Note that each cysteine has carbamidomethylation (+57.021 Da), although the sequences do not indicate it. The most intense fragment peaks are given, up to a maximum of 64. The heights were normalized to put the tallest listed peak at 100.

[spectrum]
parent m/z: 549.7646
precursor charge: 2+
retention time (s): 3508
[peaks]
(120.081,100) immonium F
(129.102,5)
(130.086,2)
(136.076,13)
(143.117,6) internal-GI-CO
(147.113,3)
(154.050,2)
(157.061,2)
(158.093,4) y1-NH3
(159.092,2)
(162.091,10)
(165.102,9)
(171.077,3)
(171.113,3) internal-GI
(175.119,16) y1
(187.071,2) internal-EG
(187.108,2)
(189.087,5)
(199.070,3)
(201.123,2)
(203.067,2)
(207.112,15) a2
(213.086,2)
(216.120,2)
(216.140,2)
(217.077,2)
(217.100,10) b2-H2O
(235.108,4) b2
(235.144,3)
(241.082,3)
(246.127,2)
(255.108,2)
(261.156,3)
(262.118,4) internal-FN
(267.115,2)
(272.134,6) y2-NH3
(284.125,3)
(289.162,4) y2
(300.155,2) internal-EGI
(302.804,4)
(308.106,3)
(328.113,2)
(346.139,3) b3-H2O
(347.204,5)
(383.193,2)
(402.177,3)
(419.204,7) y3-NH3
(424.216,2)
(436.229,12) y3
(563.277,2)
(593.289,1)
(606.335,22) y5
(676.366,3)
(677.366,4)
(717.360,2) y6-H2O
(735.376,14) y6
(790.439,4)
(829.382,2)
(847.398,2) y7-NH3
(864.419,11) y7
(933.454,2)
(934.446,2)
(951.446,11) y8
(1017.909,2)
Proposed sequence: FSEEGIFNR
Posterior probability: 99%
Other contenders: none
Elemental formula: C49H71N13O16
Explained intensity: 66%
Cleavages seen: 7 of 8
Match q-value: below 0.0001
Protein match: oligopeptidase A (prlC, B4F015)
Position in protein: 628-636
Observed mass: 1097.515 Da
Order not fixed by the main ion series: G5-I6

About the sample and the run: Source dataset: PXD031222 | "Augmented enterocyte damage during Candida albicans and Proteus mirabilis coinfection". Organisms in this study: Candida albicans and Proteus mirabilis HI4320. Experimental condition: strain: HI4320; medium: KBM cell culture medium; treatment: none (unconditioned medium); time: 5 h. The sample was digested using trypsin. Spectrometer: Q Exactive HF.